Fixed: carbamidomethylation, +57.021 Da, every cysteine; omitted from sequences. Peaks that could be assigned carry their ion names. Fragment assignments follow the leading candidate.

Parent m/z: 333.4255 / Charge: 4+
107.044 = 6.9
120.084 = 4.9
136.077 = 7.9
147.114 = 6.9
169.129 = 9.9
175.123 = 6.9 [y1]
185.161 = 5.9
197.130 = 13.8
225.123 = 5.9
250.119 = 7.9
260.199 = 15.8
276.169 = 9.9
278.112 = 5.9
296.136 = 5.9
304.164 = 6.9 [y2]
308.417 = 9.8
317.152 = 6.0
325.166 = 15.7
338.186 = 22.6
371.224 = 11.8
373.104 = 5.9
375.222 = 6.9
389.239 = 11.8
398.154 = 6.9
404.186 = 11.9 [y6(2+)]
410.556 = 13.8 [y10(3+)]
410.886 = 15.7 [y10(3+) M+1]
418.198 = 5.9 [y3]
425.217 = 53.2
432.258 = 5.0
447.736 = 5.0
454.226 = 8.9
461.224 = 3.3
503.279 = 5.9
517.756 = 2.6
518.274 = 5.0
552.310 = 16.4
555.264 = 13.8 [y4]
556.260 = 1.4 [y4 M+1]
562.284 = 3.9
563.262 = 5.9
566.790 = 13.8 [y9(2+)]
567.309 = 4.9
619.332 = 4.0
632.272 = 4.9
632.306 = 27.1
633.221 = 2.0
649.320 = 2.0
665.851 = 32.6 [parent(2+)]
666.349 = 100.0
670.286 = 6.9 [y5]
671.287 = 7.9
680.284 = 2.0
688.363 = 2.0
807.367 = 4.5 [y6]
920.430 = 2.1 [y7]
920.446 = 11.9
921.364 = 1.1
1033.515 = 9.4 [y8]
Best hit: TPVLLHDHNER
How sure: 0.99
Modified residues: none | Elemental formula: C57H91N19O18 | Monoisotopic mass: 1329.6789 Da | Error: -4.5 ppm | Explained intensity: 23% | Bond coverage: 10 of 10 | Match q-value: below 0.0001 | Precursor neutral mass: 1329.673 Da

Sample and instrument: The protease used was trypsin.